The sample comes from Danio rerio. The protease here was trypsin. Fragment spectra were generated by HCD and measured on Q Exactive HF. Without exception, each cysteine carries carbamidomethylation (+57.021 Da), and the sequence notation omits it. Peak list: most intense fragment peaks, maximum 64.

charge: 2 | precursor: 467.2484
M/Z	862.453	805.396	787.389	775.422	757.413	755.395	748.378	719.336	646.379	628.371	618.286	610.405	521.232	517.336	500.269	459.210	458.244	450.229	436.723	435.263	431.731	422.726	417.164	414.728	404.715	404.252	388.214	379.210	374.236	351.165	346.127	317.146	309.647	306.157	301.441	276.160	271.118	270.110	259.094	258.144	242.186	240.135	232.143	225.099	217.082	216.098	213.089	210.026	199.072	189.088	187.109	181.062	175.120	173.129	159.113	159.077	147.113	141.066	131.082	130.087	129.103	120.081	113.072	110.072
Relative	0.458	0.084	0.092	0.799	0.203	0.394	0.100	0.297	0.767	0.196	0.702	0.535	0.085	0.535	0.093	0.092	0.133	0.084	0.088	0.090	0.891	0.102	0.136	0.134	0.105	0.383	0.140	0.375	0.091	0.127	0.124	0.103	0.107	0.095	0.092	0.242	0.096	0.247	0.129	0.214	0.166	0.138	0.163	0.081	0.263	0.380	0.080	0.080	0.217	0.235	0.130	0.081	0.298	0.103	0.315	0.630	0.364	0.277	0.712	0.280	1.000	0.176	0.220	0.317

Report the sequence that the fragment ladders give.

Precursor m/z 467.2484, charge 2+, neutral mass 932.482 Da.

y ladder as read from the C-terminus, with water plus a proton (19.018) as the base:
y1 147.113: +128.095 = K
y3 404.252: +257.139 = a gap that fits E + K, or R + T (order open)
y4 517.336: +113.084 = L/I
y5 646.379: +129.043 = E
y6 775.422: +129.043 = E
y7 862.453: +87.031 = S
Final y -> MH+: 71.04 = A

b series, N-terminal residue first, counted from a proton (1.007):
b2 159.077: +158.070 = a gap that fits A + S, or G + T (order open)
b4 417.164: +258.087 = tentatively E + E
b? 787.389: +370.225 = a gap (residues unknown)
Between the last b ion and the whole peptide (MH+ - H2O): 128.09 = K

Partial sequence: ASEEL<257.139>K. Leu and Ile weigh the same, so both are written L.

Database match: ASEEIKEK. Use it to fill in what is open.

The gap of 257.139 is KE, calculated 257.138.
The peptide's calculated mass is 932.481 Da.

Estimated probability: 99%
Fragment matches: 129.103: y1-H2O, 130.087: y1-NH3, 131.082: a2, 141.066: b2-H2O, 147.113: y1, 159.077: b2, 189.088: int. SE-CO, 199.072: int. SE-H2O, 217.082: int. SE, 242.186: int. IK, 258.144: y2-H2O, 259.094: int. EE, 270.110: b3-H2O, 346.127: int. SEE, 379.210: y6-H2O 2+, 388.214: y6 2+, 404.252: y3, 417.164: b4, 422.726: y7-H2O 2+, 431.731: y7 2+, 458.244: precursor-H2O 2+, 459.210: int. SEEI, 500.269: int. EEIK, 517.336: y4, 628.371: y5-H2O, 646.379: y5, 757.413: y6-H2O, 775.422: y6, 787.389: b7, 862.453: y7